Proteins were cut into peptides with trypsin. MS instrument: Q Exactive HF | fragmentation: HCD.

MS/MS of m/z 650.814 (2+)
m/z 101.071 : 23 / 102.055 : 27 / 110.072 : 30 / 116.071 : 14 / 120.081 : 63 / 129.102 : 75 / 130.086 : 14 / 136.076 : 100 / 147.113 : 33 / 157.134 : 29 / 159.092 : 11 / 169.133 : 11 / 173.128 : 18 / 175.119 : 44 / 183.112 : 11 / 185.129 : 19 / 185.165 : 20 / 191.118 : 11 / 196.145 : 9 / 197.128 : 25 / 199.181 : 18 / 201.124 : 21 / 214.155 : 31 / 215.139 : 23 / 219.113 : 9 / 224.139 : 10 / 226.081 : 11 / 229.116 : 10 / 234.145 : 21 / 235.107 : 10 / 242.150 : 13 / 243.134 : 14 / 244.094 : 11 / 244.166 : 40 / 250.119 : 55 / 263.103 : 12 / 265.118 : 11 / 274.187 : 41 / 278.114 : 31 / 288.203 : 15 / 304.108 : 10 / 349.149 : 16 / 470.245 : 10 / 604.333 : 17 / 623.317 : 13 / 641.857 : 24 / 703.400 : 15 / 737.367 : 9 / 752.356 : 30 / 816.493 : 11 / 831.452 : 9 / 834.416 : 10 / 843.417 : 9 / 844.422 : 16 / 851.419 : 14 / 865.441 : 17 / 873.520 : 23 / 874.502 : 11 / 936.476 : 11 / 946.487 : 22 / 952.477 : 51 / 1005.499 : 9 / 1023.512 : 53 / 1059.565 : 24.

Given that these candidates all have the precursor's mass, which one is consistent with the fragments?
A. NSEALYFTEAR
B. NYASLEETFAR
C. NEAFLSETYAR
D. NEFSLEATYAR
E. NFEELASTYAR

The answer is NYASLEETFAR, option B.

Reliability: almost certain
Interpreted peaks: 102.055: immonium E, 120.081: immonium F, 136.076: immonium Y, 175.119: y1, 250.119: a2, 278.114: b2, 349.149: b3, 623.317: y5, 752.356: y6, 865.441: y7, 952.477: y8, 1005.499: y9-H2O, 1023.512: y9
Probably co-isolated: QLLDQVEQISK (2+), giving 147.113: y1, 234.145: y2, 242.150: b2, 604.333: y5, 703.400: y6, 831.452: y7, 946.487: y8, 1059.565: y9